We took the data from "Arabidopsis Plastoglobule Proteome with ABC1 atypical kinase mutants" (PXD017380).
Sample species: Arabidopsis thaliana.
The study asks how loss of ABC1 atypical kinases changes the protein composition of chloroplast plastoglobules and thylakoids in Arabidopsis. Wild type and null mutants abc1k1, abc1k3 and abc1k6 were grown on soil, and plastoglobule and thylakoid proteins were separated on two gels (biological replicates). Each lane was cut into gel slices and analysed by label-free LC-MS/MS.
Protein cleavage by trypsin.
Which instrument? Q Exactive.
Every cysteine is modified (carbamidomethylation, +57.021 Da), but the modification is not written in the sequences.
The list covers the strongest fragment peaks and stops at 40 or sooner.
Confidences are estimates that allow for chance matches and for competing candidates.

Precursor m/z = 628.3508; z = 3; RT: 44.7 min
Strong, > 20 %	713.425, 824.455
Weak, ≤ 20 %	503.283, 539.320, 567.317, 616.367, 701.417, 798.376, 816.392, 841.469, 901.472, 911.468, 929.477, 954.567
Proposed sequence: GPDVVGSFGLLQPLADGLK 90%
Modifications: none
Formula: C86H139N21O26
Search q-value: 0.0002
Measured neutral mass: 1882.031 Da
Explained peaks: 713.425 y7; 824.455 y8-NH3; 816.392 b9; 929.477 b10; 503.283 y5; 841.469 y8; 911.468 b10-H2O; 798.376 b9-H2O; 616.367 y6; 954.567 y9; 567.317 int. PLADGL